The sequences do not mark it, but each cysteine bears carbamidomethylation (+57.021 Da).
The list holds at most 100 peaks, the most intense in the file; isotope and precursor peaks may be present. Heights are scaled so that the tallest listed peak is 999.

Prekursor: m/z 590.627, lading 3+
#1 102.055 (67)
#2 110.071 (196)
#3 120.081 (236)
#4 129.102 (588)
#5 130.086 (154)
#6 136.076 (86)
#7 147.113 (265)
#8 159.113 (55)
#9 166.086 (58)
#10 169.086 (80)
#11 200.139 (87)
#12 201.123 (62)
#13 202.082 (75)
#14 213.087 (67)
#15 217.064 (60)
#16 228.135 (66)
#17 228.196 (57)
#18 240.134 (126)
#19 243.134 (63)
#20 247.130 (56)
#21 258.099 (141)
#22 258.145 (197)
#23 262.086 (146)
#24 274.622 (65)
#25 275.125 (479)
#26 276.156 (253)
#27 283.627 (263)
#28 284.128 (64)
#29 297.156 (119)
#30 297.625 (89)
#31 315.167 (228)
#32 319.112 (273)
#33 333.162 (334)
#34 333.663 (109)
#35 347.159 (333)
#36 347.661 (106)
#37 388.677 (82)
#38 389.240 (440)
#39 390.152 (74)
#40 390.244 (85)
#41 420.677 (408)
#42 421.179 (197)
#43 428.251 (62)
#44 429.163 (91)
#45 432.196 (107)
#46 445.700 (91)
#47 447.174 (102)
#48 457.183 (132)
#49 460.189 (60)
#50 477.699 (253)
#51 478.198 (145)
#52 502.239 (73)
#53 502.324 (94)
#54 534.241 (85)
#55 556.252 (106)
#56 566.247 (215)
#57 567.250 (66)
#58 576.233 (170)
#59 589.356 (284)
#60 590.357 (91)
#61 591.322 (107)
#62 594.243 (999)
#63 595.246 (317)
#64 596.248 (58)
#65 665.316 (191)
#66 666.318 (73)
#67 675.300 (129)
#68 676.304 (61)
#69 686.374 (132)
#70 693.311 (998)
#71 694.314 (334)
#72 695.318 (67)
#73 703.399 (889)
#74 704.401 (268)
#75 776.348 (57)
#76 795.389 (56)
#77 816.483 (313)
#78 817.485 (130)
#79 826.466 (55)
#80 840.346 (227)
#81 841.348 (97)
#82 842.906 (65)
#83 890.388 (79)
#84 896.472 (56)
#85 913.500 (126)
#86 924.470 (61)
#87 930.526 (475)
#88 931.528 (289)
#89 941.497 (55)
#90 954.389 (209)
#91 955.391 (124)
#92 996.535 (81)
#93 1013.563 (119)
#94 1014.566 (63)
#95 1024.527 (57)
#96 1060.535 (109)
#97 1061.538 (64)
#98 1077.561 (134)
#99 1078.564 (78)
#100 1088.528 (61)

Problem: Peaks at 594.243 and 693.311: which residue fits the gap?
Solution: Gap: 99.068 | Match: valine (V) | Residue mass: 99.068

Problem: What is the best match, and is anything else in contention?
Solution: HHN(deam)GFVM(ox)NLNSILEK
Confidence: 99%

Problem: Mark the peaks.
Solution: 102.06 [immonium E]; 110.07 [immonium H]; 120.08 [immonium F]; 129.10 [y1-H2O+]; 130.09 [y1-NH3+]; 147.11 [y1+]; 200.14 [internal NL-CO]; 201.12 [internal SI]; 202.08 [internal NS]; 228.14 [internal NL]; 243.13 [internal LE]; 247.13 [a2+]; 258.15 [y2-H2O+]; 262.09 [internal M(ox)N]; 275.13 [b2+]; 276.16 [y2+]; 297.16 [internal LNS-H2O]; 297.63 [b5++]; 315.17 [internal LNS]; 347.16 [b6++]; 347.66 [b6++ isotope]; 389.24 [y3+]; 390.15 [b3+]; 390.24 [y3+ isotope]; 420.68 [b7++]; 421.18 [b7++ isotope]; 428.25 [internal LNSI]; 429.16 [b4-H2O+]; 447.17 [b4+]; 457.18 [internal HN(deam)GF]; 477.70 [b8++]; 478.20 [b8++ isotope]; 502.32 [y4+]; 534.24 [b9++]; 566.25 [a5+]; 567.25 [a5+ isotope]; 576.23 [b5-H2O+]; 594.24 [b5+]; 595.25 [b5+ isotope]; 596.25 [b5+ 2nd isotope]; 665.32 [a6+]; 666.32 [a6+ isotope]; 675.30 [b6-H2O+]; 676.30 [b6-H2O+ isotope]; 686.37 [y6-NH3+]; 693.31 [b6+]; 694.31 [b6+ isotope]; 695.32 [b6+ 2nd isotope]; 703.40 [y6+]; 704.40 [y6+ isotope]; 776.35 [b7-CH4SO+]; 816.48 [y7+]; 817.49 [y7+ isotope]; 840.35 [b7+]; 841.35 [b7+ isotope]; 890.39 [b8-CH4SO+]; 913.50 [y8-NH3+]; 930.53 [y8+]; 931.53 [y8+ isotope]; 954.39 [b8+]; 955.39 [b8+ isotope]; 1013.56 [y9-CH4SO+]; 1014.57 [y9-CH4SO+ isotope]; 1060.54 [y9-NH3+]; 1061.54 [y9-NH3+ isotope]; 1077.56 [y9+]; 1078.56 [y9+ isotope]

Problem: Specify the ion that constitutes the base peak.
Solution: Peak at m/z 594.243, assigned b5+: the first 5 residues (HHNGF), charge 1+.

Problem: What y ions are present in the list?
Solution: y1, y2, y3, y4, y6, y7, y8 and y9.